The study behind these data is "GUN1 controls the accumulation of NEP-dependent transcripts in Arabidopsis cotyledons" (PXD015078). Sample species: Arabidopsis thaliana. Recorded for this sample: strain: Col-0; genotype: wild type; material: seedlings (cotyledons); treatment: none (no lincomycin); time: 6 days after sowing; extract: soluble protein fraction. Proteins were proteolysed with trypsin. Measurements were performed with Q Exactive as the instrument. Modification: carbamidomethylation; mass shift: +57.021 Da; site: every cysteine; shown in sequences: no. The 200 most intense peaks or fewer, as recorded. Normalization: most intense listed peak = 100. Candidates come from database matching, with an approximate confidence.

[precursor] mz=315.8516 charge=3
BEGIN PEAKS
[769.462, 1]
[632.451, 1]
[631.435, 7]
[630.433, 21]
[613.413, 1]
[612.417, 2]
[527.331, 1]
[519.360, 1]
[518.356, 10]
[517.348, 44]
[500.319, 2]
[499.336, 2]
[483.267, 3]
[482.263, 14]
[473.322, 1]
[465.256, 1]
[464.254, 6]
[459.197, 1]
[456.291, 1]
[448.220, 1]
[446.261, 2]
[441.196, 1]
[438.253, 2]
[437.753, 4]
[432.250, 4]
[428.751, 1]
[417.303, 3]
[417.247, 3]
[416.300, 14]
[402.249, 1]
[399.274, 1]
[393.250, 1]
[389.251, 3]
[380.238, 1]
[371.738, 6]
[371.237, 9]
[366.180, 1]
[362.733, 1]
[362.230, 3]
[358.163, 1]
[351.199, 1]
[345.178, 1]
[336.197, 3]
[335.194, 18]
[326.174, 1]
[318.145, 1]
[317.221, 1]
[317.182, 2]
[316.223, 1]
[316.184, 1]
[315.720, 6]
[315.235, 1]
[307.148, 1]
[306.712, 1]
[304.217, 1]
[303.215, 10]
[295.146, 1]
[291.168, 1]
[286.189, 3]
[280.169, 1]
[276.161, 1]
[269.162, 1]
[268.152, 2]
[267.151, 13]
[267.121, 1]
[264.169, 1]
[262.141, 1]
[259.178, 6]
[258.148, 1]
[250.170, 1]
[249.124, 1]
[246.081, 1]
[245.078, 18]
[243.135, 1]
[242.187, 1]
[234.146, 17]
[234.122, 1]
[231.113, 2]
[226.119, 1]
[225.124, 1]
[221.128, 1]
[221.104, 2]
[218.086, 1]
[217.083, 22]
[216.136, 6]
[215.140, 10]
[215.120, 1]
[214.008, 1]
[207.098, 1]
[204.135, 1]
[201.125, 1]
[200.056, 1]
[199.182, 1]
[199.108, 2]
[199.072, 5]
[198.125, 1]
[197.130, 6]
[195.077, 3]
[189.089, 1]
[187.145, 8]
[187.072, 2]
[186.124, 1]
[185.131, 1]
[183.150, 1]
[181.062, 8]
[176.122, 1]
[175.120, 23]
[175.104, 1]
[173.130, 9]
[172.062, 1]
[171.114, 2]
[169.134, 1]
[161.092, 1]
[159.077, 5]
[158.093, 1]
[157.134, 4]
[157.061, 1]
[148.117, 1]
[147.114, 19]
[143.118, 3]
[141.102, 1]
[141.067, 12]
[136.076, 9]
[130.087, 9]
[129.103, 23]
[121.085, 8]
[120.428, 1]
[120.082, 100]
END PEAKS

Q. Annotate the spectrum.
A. 175.120 y(1) +R, 303.215 y(2) +K, 416.300 y(3) +L, 517.348 y(4) +T, 259.178 y(4)++, 630.433 y(5) +L, 380.238 y(6)++ +E, 437.753 y(7)++ +D, 187.072 b(2) +AD, 158.093 y(1)-NH3, 286.189 y(2)-NH3, 399.274 y(3)-NH3, 499.336 y(4)-H2O, 500.319 y(4)-NH3, 250.170 y(4)-H2O++, 612.417 y(5)-H2O, 306.712 y(5)-H2O++, 371.237 y(6)-H2O++, 428.751 y(7)-H2O++, 159.077 a(2), 358.163 internal DEL, 176.122 y(1) iso1, 304.217 y(2) iso1, 371.738 y(6)-H2O++ iso1, 417.303 y(3) iso1, 438.253 y(7)++ iso1, 518.356 y(4) iso1, 519.360 y(4) iso2, 631.435 y(5) iso1

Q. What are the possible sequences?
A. ADELTLKR, confident